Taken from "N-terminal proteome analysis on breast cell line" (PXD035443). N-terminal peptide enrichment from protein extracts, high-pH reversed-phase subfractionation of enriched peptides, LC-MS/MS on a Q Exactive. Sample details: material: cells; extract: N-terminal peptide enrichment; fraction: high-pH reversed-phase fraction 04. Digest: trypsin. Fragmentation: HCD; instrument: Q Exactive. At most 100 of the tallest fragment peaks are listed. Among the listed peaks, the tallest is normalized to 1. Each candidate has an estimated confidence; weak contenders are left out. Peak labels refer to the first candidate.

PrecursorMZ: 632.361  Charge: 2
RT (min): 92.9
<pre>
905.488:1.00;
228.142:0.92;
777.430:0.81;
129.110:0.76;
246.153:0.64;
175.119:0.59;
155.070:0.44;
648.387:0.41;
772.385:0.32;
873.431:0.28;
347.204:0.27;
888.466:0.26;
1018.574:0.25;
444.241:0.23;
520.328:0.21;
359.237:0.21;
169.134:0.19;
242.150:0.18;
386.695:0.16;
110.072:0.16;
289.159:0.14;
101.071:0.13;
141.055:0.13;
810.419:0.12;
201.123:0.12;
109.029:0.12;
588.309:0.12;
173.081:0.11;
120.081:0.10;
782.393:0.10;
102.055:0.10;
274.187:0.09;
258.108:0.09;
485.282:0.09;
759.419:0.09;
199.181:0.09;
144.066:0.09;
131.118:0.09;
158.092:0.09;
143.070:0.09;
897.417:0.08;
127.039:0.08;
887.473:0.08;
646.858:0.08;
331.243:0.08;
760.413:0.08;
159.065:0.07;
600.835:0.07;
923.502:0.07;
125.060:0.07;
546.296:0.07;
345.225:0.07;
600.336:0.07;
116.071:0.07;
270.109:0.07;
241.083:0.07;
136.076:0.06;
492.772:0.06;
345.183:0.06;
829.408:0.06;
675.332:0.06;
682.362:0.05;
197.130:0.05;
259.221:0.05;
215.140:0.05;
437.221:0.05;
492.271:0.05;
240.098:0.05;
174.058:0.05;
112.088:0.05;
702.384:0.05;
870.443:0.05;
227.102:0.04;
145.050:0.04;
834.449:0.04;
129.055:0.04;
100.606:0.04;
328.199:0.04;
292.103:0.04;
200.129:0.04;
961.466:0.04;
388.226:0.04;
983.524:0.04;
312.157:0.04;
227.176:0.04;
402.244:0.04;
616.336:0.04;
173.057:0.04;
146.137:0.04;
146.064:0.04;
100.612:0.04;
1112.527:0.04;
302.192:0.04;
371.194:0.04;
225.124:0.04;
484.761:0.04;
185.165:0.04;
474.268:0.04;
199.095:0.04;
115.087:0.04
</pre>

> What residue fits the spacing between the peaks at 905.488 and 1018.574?
The two peaks differ by 113.086; this matches leucine or isoleucine (L/I), residue mass 113.084.

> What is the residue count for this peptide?
10 residues long.

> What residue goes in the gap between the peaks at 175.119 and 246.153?
It works out to 71.034, which fits alanine (A) (residue mass 71.037).

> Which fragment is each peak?
y1 +R: 175.119
y2 +A: 246.153
y3 +L: 359.237
y5 +EQ: 616.336
b2 +QI: 242.150
b5 +IRH: 648.387
b6 +E: 777.430
b7 +Q: 905.488
b8 +L: 1018.574
y1-NH3: 158.092
y2-H2O: 228.142
b2-NH3: 225.124
b6-H2O: 759.419
b6-NH3: 760.413
b7-H2O: 887.473
b7-NH3: 888.466
b7-H2O^2: 444.241
a1: 101.071
int IIRH: 520.328
imm E: 102.055
imm H: 110.072

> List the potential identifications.
QIIRHEQLAR (prob. 90%)

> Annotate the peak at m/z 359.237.
Ion y3 is the peak at m/z 359.237: the last 3 residues (LAR), charge 1+.

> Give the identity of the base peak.
The m/z 905.488 peak is b7, meaning the first 7 residues (QIIRHEQ), charge 1+.

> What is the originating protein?
Interferon-induced very large GTPase 1 (GVINP1, Q7Z2Y8), residues 1310 to 1319.